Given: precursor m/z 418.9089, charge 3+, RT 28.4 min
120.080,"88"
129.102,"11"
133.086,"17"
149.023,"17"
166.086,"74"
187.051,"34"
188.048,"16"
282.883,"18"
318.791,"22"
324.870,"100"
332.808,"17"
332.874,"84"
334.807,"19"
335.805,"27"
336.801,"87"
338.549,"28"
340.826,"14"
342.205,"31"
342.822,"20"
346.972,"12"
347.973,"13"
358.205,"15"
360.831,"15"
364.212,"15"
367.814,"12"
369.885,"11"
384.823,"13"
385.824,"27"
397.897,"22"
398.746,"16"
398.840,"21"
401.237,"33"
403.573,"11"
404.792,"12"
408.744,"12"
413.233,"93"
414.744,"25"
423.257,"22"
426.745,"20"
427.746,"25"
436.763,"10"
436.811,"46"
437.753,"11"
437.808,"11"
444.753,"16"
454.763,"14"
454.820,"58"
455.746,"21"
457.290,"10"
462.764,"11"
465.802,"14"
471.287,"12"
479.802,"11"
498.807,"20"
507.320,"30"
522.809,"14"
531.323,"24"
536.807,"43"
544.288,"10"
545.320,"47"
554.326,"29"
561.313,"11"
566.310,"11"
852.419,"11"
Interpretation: KRFEKRLMF, probability 99%
Molecular formula: C58H95N17O12S; Calculated mass: 1253.7067 Da; Protein: FAST kinase domain-containing protein 2, mitochondrial (FASTKD2, Q9NYY8); Position in protein: 200-208; Organism: Homo sapiens; Neutral mass: 1253.705 Da
Marked peaks:
  166.086 y1
  566.310 y4
  561.313 b4
  423.257 b6 2+
  479.802 b7 2+
  545.320 b8 2+
  544.288 b4-NH3
  414.744 b6-NH3 2+
  471.287 b7-NH3 2+
  536.807 b8-NH3 2+
  413.233 precursor-NH3 3+
  120.080 immonium F

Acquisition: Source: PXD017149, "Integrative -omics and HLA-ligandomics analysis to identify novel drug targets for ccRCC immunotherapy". The analysed material came from Homo sapiens. HLA ligandomics of clear cell renal cell carcinoma tumors, paired non-tumor kidney tissue and benign tissues was used to find tumor-exclusive HLA-presented peptides. These were intersected with ccRCC-enriched pathway genes from transcriptomics to propose immunotherapy targets. Sample details: material: tumor tissue; clinical group: clear cell renal cell carcinoma; extract: HLA class I peptides (W6/32 immunoprecipitation). No digest: the peptides were measured without adding a protease. MS instrument: LTQ Orbitrap | fragmentation: HCD.